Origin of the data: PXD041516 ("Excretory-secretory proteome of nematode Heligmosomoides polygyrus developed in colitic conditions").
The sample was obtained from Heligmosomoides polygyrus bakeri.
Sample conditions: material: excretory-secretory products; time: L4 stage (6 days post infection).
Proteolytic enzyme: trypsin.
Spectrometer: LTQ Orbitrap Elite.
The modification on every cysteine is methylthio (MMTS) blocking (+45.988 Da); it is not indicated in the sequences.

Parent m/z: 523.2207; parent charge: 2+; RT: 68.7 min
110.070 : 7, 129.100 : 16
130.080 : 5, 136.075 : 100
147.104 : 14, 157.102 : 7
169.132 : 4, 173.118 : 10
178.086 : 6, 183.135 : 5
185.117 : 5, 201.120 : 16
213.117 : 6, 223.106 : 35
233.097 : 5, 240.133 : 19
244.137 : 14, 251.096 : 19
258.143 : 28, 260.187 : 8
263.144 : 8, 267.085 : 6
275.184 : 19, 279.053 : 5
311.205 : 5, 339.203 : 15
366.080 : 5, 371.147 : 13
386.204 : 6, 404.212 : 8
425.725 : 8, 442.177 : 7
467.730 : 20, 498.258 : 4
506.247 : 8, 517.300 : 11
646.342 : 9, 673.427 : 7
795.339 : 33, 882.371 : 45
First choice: YSCELEQK (99%)
Formula: C43H68N10O16S2 | Matched intensity: 49% | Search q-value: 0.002 | Protein: SCP domain-containing protein (HPBE_LOCUS10934, A0A3P7Z9I3) | Taxon: Heligmosomoides polygyrus | Observed mass: 1044.427 Da | Residues whose order the peaks leave open: E6-K8
Peak labels: 136.075 Y immonium; 223.106 a2; 258.143 y2-NH3; 366.080 internal SCE; 386.204 y3-H2O; 404.212 y3; 517.300 y4; 646.342 y5; 795.339 y6; 882.371 y7